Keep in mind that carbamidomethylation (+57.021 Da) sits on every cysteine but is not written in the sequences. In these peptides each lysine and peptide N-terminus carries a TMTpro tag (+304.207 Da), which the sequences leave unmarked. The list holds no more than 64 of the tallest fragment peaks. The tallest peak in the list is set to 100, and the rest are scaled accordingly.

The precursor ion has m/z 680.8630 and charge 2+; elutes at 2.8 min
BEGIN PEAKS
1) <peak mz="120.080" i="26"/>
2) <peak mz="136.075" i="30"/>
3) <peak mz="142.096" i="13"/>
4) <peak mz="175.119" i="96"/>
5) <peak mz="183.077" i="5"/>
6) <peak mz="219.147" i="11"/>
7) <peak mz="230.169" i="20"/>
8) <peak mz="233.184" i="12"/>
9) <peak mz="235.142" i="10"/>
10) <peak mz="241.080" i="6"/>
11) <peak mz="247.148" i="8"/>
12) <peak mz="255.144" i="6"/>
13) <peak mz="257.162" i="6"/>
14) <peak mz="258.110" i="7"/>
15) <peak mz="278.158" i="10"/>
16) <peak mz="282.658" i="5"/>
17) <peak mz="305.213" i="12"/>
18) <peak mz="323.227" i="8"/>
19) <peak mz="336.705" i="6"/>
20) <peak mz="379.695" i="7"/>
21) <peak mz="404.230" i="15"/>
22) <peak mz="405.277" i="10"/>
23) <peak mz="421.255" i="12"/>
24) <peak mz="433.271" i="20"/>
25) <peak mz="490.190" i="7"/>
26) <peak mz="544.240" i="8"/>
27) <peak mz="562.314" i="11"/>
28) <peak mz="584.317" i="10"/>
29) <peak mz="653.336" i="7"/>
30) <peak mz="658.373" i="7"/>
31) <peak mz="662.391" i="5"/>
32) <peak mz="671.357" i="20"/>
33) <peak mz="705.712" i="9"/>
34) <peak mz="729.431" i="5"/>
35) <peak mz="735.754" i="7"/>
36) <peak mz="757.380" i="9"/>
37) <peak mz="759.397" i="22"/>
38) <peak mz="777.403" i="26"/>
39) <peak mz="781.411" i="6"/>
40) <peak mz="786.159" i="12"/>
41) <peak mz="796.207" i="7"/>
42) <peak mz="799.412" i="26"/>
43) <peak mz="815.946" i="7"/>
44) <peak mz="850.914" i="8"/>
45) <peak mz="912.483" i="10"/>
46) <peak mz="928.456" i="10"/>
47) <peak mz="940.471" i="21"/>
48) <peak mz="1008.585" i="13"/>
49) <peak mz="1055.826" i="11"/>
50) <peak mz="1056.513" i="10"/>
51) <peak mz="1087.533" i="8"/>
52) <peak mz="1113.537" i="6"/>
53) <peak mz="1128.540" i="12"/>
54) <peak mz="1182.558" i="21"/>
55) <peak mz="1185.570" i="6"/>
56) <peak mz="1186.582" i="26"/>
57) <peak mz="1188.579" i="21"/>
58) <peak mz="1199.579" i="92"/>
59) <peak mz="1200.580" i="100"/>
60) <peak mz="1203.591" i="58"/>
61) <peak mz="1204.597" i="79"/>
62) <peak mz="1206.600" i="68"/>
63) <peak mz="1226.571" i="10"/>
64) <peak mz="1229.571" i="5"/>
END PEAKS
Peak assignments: y1 (175.119); y3 (421.255); y4 (584.317); y5 (671.357); y6 (799.412); y7 (928.456); b1 (433.271); b2 (562.314); b4 (777.403); b5 (940.471); b6 (1087.533); y2-NH3 (257.162); y3-NH3 (404.230); y5-H2O (653.336); y6-H2O (781.411); b4-H2O (759.397); a1 (405.277); a3 (662.391); immonium F (120.080); immonium Y (136.075); whole tag (305.213)
Leading candidate: QEQSYFVR
Confidence in the match: 0.99
Lower-ranked matches: none
Calculated mass: 1359.7108 Da | Bond coverage: 7 of 7 | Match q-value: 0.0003 | Protein: Perilipin-3 (PLIN3, O60664) | Residues: 231-238 | Measured neutral mass: 1359.711 Da

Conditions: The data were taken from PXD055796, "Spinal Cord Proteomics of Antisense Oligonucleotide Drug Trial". Origin (species): Homo sapiens. Sample conditions: run type: fraction series; material: spinal cord tissue; extract: high-pH reversed-phase peptide fraction; fraction: 62. The digesting enzyme was trypsin. Acquisition: HCD on Orbitrap Astral.